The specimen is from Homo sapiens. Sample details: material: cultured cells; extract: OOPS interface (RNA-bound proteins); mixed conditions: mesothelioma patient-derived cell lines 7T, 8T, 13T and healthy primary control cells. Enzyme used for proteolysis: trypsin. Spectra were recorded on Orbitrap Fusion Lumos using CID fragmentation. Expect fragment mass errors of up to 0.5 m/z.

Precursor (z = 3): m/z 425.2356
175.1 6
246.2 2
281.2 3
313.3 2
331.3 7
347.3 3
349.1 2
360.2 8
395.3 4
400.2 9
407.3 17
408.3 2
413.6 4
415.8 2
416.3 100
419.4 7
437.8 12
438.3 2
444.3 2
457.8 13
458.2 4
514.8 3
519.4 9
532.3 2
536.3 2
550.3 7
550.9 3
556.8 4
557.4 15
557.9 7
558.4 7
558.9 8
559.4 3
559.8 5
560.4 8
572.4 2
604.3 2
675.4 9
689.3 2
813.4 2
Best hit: (+304.21)-RPPSGDNAR [almost certain]
Mods: a TMTpro tag on the N-terminus | Elemental formula: C46[13C]7H89N17[15N]2O17 | Calculated monoisotopic mass: 1272.6859 Da | Mass error: -0.8 ppm | Matched intensity: 22% | Backbone bonds with an ion: 6 of 8 | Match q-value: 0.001 | Protein: Elongin-A (ELOA, Q14241) | Position in protein: 282-290 | Observed mass: 1272.685 Da
Assigned peaks: {"175.1": "y(1)", "246.2": "y(2)", "360.2": "y(3)", "532.3": "y(5)", "813.4": "y(8)", "407.3": "y(8)++", "400.2": "b(5)++", "457.8": "b(6)++", "514.8": "b(7)++", "550.3": "b(8)++"}